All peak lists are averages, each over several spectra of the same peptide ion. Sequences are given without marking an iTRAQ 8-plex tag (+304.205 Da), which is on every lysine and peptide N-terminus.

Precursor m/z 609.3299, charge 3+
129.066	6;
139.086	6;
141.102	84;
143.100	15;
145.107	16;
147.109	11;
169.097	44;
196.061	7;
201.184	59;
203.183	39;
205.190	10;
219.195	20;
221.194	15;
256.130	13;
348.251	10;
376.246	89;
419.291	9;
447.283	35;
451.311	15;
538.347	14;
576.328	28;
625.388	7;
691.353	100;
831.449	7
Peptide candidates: {"AAEDPAPASSSSK": "firm"}
Molecular formula: C63[13C]14H128N20[15N]2O28 | Calculated mass: 1824.9679 Da | Intensity explained: 68% | Backbone bonds with an ion: 7 of 12 | Protein: Photosystem I reaction center subunit IV A, chloroplastic (PSAE1, Q9S831) | Position in protein: 45-57 | Order not shown by the fragments: P5-S10
Assigned peaks:
129.066	6 [unknown];
139.086	6 [unknown];
141.102	84 [int. PA-CO];
143.100	15 [unknown];
145.107	16 [unknown];
147.109	11 [unknown];
169.097	44 [int. PA];
196.061	7 [unknown];
201.184	59 [unknown];
203.183	39 [unknown];
205.190	10 [unknown];
219.195	20 [unknown];
221.194	15 [unknown];
256.130	13 [int. PAS];
348.251	10 [a1];
376.246	89 [b1];
419.291	9 [a2];
447.283	35 [b2];
451.311	15 [y1];
538.347	14 [y2];
576.328	28 [b3];
625.388	7 [y3];
691.353	100 [b4];
831.449	7 [unknown]

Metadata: Sample: Arabidopsis thaliana. Tandem mass spectra were obtained by HCD.